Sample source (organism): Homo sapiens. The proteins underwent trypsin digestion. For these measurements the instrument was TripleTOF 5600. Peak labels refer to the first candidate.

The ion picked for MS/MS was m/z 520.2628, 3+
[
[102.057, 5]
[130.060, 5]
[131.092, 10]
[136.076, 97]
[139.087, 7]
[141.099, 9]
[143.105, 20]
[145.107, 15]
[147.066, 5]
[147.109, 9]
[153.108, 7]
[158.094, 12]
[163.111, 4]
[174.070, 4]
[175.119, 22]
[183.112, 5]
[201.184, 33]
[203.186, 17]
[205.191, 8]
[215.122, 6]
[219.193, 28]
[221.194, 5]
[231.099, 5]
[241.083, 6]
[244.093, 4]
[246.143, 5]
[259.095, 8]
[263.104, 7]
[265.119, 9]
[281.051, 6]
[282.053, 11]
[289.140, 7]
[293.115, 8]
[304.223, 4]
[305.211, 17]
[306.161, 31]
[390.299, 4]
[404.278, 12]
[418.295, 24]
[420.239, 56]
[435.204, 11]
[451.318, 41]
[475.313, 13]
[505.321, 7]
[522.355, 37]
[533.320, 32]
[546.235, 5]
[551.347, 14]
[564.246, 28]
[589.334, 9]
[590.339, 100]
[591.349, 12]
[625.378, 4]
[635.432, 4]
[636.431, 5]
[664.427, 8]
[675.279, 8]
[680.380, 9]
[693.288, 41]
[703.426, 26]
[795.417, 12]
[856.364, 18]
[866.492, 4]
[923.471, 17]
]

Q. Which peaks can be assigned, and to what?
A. 175.119 y1; 306.161 y2; 435.204 y3; 564.246 y4; 693.288 y5; 856.364 y6; 418.295 b1; 475.313 b2; 590.339 b3; 703.426 b4; 866.492 b5; 158.094 y1-NH3; 546.235 y4-H2O; 675.279 y5-H2O; 390.299 a1; 231.099 internal EE-CO; 241.083 internal EE-H2O; 259.095 internal EE; 265.119 internal YE-CO; 293.115 internal YE; 136.076 immonium Y; 305.211 tag ion

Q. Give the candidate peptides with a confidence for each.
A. {"[iTRAQ8plex]-LGDLYEEEMR": "99%"}

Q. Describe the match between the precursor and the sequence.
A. Error +0.9 ppm vs. calculated m/z 520.2623.

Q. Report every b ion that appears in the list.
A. b1, b2, b3, b4 and b5.